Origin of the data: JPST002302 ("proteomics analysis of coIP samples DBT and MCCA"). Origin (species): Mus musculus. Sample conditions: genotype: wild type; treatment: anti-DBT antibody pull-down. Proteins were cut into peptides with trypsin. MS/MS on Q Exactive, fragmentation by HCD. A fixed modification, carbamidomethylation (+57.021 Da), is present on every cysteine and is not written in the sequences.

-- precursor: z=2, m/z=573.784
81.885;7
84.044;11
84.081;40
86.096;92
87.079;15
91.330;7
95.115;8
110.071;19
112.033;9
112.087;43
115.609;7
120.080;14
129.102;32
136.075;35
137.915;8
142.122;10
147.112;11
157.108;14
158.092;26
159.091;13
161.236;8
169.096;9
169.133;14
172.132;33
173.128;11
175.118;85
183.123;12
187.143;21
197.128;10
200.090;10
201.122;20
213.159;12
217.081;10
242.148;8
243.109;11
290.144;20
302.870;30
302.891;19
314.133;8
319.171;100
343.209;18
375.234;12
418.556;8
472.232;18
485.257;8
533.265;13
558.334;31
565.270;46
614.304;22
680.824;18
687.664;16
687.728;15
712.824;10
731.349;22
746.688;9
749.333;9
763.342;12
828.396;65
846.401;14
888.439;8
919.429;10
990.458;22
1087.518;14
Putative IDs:
  RAAWEVDSGR (99%)
Backbone bonds with an ion: 6 of 9; Protein: Medium-chain specific acyl-CoA dehydrogenase, mitochondrial (Acadm, P45952); Cleavage: one end was not made by the enzyme
Fragment ions: 84.044 imm E-H2O, 112.087 imm R-NH3, 157.108 y1-H2O, 158.092 y1-NH3, 159.091 imm W, 175.118 y1, 319.171 y3, 485.257 b4, 533.265 y5, 565.270 precursor-NH3++, 614.304 b5, 828.396 b7, 919.429 y8, 990.458 y9